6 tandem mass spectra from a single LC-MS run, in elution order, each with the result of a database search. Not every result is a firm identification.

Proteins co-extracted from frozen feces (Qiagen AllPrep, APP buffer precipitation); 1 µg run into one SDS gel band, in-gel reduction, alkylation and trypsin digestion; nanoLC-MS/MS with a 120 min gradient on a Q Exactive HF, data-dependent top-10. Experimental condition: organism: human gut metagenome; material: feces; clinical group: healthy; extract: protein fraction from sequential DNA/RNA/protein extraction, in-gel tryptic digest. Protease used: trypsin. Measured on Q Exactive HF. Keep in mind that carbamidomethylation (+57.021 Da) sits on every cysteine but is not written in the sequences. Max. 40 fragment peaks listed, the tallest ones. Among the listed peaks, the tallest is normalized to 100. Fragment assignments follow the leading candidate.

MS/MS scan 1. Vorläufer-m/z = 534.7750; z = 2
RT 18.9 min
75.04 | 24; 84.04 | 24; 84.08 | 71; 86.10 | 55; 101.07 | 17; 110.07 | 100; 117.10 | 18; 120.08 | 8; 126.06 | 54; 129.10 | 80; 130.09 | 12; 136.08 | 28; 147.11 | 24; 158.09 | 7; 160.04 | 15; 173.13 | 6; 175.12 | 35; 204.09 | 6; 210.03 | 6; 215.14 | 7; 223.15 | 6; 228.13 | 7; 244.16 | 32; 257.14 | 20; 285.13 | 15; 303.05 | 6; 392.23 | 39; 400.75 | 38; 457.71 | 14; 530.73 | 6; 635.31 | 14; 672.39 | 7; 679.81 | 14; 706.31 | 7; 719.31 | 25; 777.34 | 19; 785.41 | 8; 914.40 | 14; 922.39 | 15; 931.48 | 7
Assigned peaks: -
Top hit: no confident match

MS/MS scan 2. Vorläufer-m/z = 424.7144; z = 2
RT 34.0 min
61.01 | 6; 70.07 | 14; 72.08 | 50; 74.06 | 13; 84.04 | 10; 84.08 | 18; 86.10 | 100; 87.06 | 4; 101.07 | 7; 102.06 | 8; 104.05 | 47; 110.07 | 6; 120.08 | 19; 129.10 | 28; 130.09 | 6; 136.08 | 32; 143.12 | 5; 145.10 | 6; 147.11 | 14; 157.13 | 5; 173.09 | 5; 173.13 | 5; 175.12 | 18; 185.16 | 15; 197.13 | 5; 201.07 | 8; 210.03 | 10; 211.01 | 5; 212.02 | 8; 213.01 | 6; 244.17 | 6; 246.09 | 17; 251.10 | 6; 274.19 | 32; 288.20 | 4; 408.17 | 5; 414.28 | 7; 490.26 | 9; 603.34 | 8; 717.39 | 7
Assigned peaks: 175.12 y1 +R, 274.19 y2 +V, 490.26 y4 +TD, 603.34 y5 +I, 717.39 y6 +N, 246.09 b2 +MN, 72.08 immonium V, 74.06 immonium T, 86.10 immonium L/I, 87.06 immonium N, 104.05 immonium M
Top hit: MNITDVR, 70%

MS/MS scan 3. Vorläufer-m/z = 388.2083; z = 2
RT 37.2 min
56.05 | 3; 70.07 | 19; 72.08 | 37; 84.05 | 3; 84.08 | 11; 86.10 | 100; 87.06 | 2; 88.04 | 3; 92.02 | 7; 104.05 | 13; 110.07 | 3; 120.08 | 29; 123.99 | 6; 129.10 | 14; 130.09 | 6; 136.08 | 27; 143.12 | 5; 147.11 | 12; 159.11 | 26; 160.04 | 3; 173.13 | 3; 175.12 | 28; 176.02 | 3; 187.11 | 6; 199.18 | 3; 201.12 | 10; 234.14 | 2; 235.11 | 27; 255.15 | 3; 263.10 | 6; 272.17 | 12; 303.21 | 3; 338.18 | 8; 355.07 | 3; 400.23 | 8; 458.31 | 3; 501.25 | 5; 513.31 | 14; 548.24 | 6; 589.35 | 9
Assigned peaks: 147.11 y1 +K, 201.12 b2 +TV, 338.18 b3 +H, 501.25 b4 +Y, 129.10 y1-H2O, 130.09 y1-NH3, 187.11 y2-NH3, 173.13 a2, 72.08 immonium V, 84.08 immonium K-NH3, 110.07 immonium H, 136.08 immonium Y
Top hit: TVHYAGK, 40%

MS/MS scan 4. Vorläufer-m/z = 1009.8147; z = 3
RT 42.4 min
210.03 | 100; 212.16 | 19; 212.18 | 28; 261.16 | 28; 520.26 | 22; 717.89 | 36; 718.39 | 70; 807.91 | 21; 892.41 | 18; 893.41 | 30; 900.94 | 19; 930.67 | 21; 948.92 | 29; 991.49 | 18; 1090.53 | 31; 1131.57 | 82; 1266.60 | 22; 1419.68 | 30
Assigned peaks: 261.16 y2 +NK, 520.26 y4 +CV, 1131.57 y11, 1419.68 y13 +CQ, 900.94 y17++, 948.92 b16++, 892.41 y17-NH3++
Top hit: VVVCQEHSCKPGQVCQPSGGILSCVNK, 60%

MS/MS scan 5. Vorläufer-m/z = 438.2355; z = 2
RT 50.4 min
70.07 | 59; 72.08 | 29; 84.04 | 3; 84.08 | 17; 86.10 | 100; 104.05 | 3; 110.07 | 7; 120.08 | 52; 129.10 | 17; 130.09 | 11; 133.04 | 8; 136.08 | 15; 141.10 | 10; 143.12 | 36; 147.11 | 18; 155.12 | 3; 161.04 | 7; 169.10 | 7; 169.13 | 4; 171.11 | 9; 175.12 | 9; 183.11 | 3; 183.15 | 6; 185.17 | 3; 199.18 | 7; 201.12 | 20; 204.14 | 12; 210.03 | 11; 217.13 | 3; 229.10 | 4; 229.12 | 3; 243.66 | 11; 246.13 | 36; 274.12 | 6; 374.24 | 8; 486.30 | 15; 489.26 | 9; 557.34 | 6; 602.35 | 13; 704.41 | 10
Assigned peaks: 147.11 y1 +K, 374.24 y3 +NL, 489.26 y4 +D, 602.35 y5 +L, 274.12 b2 +SW, 129.10 y1-H2O, 130.09 y1-NH3, 246.13 a2, 84.08 immonium K-NH3, 86.10 immonium L/I
Top hit: SWLDNLK, 65%

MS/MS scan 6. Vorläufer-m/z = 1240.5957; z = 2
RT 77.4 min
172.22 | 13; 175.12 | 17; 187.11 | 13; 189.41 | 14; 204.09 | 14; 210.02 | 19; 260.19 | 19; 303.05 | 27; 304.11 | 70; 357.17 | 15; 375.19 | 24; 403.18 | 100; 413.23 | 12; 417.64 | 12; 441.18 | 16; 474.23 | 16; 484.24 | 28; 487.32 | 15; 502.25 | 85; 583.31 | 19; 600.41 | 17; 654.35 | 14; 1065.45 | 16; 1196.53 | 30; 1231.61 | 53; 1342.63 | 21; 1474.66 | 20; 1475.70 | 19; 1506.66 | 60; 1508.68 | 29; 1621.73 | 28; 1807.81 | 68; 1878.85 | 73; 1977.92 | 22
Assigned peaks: -
Top hit: unassigned